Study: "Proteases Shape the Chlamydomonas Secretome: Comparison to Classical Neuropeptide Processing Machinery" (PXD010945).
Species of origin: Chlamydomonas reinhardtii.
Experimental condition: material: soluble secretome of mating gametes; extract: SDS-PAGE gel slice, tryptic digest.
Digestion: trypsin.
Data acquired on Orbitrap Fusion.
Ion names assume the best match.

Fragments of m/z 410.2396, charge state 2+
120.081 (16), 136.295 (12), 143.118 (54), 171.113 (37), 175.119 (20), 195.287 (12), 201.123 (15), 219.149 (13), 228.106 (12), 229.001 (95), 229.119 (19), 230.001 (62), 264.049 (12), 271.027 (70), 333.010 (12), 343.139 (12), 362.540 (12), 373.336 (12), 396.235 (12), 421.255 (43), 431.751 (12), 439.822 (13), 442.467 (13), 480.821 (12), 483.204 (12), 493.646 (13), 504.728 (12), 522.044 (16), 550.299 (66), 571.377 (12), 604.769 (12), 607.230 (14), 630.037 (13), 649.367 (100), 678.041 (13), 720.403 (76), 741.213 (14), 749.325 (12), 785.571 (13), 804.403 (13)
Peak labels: 175.119 (y1 +R); 421.255 (y3 +FV); 550.299 (y4 +E); 649.367 (y5 +V); 720.403 (y6 +A); 171.113 (b2 +VA); 143.118 (a2); 201.123 (internal VE-CO); 229.119 (internal VE); 120.081 (imm(F))
Leading candidate: VAVEFVR
Confidence: 0.99
Next best: none found
Modifications: none | Formula: C38H62N10O10 | Monoisotopic mass: 818.4650 Da | Error: -0.5 ppm | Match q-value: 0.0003 | Source protein: SnoaL-like domain-containing protein (CHLRE_09g408750v5, A0A2K3DFF4) | Organism: Chlamydomonas reinhardtii | Neutral mass: 818.465 Da | Order taken from the database: F5-V6